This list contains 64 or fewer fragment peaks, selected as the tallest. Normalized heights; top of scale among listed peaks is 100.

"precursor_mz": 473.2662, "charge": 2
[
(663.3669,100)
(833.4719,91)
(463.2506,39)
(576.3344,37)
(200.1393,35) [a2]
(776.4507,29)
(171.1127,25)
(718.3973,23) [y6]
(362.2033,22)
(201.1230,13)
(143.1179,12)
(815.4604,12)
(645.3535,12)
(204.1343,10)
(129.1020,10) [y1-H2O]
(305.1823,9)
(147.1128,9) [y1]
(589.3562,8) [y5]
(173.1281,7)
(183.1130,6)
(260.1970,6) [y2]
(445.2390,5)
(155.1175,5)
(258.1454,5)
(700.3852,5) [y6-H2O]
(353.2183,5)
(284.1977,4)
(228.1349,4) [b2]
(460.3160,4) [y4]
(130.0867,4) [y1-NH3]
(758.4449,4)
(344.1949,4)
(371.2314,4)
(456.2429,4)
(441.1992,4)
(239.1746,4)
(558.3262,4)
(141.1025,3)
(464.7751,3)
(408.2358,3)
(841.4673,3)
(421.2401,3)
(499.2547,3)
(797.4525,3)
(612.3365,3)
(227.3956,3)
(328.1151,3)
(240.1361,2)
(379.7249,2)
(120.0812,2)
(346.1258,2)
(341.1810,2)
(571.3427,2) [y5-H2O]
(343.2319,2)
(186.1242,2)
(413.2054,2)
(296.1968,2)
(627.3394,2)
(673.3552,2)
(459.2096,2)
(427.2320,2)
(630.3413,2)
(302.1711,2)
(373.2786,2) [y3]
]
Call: NIEESLLK (firm, 99%)
Monoisotopic mass: 944.5179 Da
Precursor error: -0.0 ppm
Share of listed intensity explained: 17%
Cleavages seen: 6 of 7
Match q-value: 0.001
From protein: Carbamoyl phosphate synthase large chain (carB, Q04K48)
Organism: Streptococcus pneumoniae
Neutral mass: 944.518 Da
Order not fixed by the main ion series: N1-I2

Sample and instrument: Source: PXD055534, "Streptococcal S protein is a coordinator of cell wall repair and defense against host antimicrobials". The material is from Streptococcus pneumoniae D39. Sample conditions: strain: D39; material: cell lysate; medium: C+Y medium; time: exponential phase (OD600 0.2); extract: GFP-Trap pull-down. The sample was digested using trypsin. Recorded on Orbitrap Exploris 480.